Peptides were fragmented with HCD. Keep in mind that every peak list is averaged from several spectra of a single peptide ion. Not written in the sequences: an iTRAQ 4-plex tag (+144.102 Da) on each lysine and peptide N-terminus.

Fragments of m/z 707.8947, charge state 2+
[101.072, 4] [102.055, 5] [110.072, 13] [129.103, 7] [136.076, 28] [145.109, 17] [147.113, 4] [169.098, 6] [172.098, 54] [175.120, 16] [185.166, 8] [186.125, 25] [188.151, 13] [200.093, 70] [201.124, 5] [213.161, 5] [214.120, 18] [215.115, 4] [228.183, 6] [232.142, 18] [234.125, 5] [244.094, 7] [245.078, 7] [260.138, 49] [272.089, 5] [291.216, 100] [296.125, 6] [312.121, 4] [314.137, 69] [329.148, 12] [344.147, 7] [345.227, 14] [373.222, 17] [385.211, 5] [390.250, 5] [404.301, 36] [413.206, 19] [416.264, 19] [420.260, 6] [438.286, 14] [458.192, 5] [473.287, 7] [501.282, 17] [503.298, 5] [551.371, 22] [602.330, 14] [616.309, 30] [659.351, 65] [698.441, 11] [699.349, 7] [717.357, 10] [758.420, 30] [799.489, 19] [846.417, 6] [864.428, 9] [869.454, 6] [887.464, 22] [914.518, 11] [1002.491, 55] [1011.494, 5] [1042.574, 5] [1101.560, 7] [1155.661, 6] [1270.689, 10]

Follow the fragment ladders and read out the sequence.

Precursor record: m/z 707.8947 | charge 2+ | neutral mass 1413.775 Da.

y series from the C-terminal end, starting value H2O + H+ (19.018):
y1 291.216: +272.198 = K(+144.10)
y2 404.301: +113.085 = L/I
y3 551.371: +147.070 = F
y4 698.441: +147.070 = F
y5 799.489: +101.048 = T
y6 914.518: +115.029 = D
y7 1042.574: +128.056 = Q
y8 1155.661: +113.087 = L/I
MH+ minus the last y ion: 259.12 = D with the terminal +144.10

Beginning at a proton (1.007), read the b ions from the N-terminus:
b1 260.138: +259.131 = D with the terminal +144.10
b2 373.222: +113.084 = L/I
b3 501.282: +128.060 = Q
b4 616.309: +115.027 = D
b5 717.357: +101.048 = T
b6 864.428: +147.071 = F
b7 1011.494: +147.066 = F
Taking water and the last b ion from MH+ leaves 385.28 = a gap that may be K(+144.10) + L/I (this step gives no order)

The peptide matched here is DLQDTFFIK; its mass is calculated as 1413.775 Da. Telling L from I takes more than these masses.

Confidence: 99%
Peak assignments:
101.072  imm(Q)
145.109  whole tag
232.142  a1
260.138  b1
291.216  y1
345.227  a2
373.222  b2
404.301  y2
473.287  a3
501.282  b3
551.371  y3
616.309  b4
698.441  y4
699.349  b5-H2O
717.357  b5
799.489  y5
846.417  b6-H2O
864.428  b6
914.518  y6
1011.494  b7
1042.574  y7
1155.661  y8